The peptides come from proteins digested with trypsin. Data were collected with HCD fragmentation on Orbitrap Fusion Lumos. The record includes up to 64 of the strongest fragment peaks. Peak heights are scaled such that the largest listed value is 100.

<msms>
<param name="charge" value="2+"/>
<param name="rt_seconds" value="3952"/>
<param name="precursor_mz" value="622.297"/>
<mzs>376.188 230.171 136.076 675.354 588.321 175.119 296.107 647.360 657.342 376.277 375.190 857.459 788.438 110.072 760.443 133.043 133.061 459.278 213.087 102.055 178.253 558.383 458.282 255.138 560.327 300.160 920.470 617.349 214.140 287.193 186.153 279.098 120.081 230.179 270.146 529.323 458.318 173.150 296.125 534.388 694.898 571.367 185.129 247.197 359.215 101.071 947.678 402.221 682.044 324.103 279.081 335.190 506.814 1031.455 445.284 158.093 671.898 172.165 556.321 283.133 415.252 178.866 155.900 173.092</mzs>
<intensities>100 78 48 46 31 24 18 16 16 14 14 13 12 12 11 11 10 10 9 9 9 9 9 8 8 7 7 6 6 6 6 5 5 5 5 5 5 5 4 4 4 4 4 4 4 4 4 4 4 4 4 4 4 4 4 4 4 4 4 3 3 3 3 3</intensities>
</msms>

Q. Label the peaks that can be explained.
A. {"133.061": "y1", "296.125": "y2", "287.193": "b1", "459.278": "b3", "588.321": "b4", "675.354": "b5", "788.438": "b6", "279.098": "y2-17", "657.342": "b5-18", "560.327": "a4", "647.360": "a5", "760.443": "a6", "102.055": "imm. E", "133.043": "imm. C(cam)", "136.076": "imm. Y", "230.171": "whole tag"}

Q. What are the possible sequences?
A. [TMT6plex]-GTAESIC[Carbamidomethyl]YN (confident)

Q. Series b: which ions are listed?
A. b1, b3, b4, b5 and b6.